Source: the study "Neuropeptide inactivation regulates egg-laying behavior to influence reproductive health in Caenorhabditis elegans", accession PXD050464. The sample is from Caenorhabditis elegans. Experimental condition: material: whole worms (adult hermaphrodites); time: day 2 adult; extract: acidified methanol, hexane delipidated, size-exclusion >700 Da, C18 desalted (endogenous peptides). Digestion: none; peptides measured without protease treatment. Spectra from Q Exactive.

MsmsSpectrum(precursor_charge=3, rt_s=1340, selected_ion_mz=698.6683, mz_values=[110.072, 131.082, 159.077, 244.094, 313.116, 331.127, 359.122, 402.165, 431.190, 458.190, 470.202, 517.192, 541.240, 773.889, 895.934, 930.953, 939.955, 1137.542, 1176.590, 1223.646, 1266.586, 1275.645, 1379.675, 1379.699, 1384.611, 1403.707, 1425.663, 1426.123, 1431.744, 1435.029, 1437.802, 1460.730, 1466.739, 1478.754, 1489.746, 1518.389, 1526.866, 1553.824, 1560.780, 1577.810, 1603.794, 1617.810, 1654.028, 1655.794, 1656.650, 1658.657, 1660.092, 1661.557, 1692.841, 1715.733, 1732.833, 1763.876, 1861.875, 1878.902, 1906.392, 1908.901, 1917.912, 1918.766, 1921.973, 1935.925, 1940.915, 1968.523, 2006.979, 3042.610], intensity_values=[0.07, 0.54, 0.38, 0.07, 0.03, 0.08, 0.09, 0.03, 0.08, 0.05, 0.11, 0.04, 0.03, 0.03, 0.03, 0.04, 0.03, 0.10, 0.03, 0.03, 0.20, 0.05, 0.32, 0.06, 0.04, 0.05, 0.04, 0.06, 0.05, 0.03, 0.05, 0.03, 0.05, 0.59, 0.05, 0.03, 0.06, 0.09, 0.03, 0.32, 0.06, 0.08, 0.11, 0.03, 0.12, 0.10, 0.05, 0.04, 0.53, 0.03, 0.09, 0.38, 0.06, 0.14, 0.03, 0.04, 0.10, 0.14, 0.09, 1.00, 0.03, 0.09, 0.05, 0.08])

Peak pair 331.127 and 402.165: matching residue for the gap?
The distance between the peaks is 71.038, which fits the residue mass of alanine (A), 71.037.

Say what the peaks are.
470.20 y5; 541.24 y6; 1137.54 y12; 1266.59 y13; 1379.68 y14; 1478.75 y15; 1577.81 y16; 1692.84 y17; 1763.88 y18; 1878.90 y19; 939.96 y19++; 1935.93 y20; 2006.98 y21; 159.08 b2; 331.13 b4; 402.17 b5; 517.19 b6; 1460.73 y15-H2O; 1560.78 y16-NH3; 1861.88 y19-NH3; 930.95 y19-H2O++; 1917.91 y20-H2O; 313.12 b4-H2O; 131.08 a2; 244.09 int. AGD; 359.12 int. GDAD; 110.07 imm. H

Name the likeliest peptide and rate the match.
SAGDADVVIEARSGPQAHEGAG - 99%

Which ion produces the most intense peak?
m/z 1935.925 is assigned as y20, that is, the last 20 residues (GDADVVIEARSGPQAHEGAG), charge 1+.

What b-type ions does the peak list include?
b2, b4, b5 and b6.

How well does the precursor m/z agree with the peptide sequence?
theoretical_mz=698.6664; error=+2.7 ppm.